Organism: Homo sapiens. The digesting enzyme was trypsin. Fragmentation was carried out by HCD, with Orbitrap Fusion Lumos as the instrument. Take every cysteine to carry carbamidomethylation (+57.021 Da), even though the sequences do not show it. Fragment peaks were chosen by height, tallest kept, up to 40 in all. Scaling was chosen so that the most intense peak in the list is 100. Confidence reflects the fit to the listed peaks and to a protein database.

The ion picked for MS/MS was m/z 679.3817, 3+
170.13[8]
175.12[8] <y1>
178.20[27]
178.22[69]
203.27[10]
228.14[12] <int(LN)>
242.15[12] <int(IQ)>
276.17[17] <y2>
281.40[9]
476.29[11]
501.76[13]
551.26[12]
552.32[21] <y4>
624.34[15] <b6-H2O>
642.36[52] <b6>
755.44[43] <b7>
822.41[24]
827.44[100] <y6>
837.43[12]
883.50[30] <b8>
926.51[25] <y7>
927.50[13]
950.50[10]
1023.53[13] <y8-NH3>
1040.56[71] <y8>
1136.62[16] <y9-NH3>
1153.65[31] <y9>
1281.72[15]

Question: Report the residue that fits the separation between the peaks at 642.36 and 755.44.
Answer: The gap equals 113.08 and corresponds to leucine or isoleucine (L/I), which has a residue mass of 113.08.

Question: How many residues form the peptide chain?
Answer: It contains 17 residues.

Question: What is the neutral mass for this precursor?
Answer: 2035.123 Da, which is the difference m/z − 1.00728 multiplied by 3.

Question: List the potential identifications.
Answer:
#1 K(+114.04)IGGTAIQLNVFQYLTR - 99%

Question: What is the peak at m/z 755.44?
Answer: At m/z 755.44 the ion is b7, which denotes the first 7 residues (KIGGTAI), charge 1+.

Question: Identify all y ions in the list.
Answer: y1, y2, y4, y6, y7, y8 and y9.